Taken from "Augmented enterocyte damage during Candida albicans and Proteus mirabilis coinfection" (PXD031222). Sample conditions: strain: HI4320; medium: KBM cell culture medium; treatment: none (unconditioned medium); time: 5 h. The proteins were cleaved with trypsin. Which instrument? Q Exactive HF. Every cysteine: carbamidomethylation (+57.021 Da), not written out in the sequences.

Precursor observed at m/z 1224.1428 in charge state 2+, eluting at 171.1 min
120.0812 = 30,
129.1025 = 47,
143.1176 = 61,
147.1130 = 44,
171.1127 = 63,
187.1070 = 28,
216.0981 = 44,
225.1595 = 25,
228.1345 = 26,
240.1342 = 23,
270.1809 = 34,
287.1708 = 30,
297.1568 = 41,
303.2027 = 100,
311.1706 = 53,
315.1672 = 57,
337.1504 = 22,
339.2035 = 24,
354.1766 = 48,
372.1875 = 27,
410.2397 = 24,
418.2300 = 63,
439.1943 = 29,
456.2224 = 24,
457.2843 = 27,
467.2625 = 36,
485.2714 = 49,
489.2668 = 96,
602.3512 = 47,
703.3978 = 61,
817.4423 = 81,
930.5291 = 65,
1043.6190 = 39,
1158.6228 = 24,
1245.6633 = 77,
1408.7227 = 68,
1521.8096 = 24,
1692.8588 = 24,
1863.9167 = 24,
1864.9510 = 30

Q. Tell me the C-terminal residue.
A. Lysine, K.

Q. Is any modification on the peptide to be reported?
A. Nope.

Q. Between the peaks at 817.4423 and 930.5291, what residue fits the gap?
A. Taking the difference yields 113.0868, in agreement with leucine or isoleucine (L/I), residue mass 113.0841.

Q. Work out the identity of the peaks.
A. y1-H2O = 129.1025 | a2 = 143.1176 | y1 = 147.1130 | b2 = 171.1127 | VS internal = 187.1070 | NT internal = 216.0981 | NL internal = 228.1345 | b3 = 270.1809 | y3 = 303.2027 | VSAG internal = 315.1672 | b4-H2O = 339.2035 | b5-H2O = 410.2397 | y4 = 418.2300 | b6-H2O = 467.2625 | b6 = 485.2714 | y5 = 489.2668 | y6 = 602.3512 | y7 = 703.3978 | y8 = 817.4423 | y9 = 930.5291 | y10 = 1043.6190 | y11 = 1158.6228 | y12 = 1245.6633 | y13 = 1408.7227 | y14 = 1521.8096

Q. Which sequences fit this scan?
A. GIVSAGVGNGNLYSDILNTLADGVK
Est. probability: 0.99
Alternatives: -

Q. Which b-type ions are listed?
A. b2, b3 and b6.

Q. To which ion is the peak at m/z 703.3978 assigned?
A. The peak at m/z 703.3978 comes from y7, that is, the last 7 residues (TLADGVK), charge 1+.

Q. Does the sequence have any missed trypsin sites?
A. None.

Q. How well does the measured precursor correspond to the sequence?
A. m/z calculated: 1224.1425. Resulting error: +0.3 ppm.